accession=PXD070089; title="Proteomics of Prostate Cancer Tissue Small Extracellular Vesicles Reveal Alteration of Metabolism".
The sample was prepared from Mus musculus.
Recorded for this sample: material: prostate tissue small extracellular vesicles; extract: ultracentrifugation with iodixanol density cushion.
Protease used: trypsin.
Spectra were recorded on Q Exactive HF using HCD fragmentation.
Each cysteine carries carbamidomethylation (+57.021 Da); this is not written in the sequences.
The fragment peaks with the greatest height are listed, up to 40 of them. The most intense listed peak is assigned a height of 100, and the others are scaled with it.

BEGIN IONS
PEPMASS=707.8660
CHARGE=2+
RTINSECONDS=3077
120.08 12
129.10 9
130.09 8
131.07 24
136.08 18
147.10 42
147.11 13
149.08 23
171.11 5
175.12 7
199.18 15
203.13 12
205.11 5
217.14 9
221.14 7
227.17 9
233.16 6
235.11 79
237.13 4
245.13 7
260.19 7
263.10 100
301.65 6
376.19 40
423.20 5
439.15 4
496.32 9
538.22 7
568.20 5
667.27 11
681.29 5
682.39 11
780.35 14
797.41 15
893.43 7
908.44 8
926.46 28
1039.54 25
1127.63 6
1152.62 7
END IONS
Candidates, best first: {"DFLLEDGEHVIK": 0.99}
Formula: C64H99N15O21
Precursor mass error: +2.4 ppm
Share of listed intensity explained: 64%
Bond coverage: 8 of 11
Measured neutral mass: 1413.717 Da
Cleavage: one end was not made by the enzyme
Residues the ladder does not order: D1-F2, G7-E8, H9-V10
What each peak is:
| m/z | ion |
|---|---|
| 147.11 | y1 |
| 260.19 | y2 |
| 496.32 | y4 |
| 682.39 | y6 |
| 797.41 | y7 |
| 926.46 | y8 |
| 1039.54 | y9 |
| 1152.62 | y10 |
| 263.10 | b2 |
| 376.19 | b3 |
| 129.10 | y1-H2O |
| 130.09 | y1-NH3 |
| 908.44 | y8-H2O |
| 235.11 | a2 |
| 199.18 | internal LL-CO |
| 227.17 | internal LL |
| 237.13 | internal HV |
| 423.20 | internal GEHV |
| 439.15 | internal DGEH |
| 120.08 | immonium F |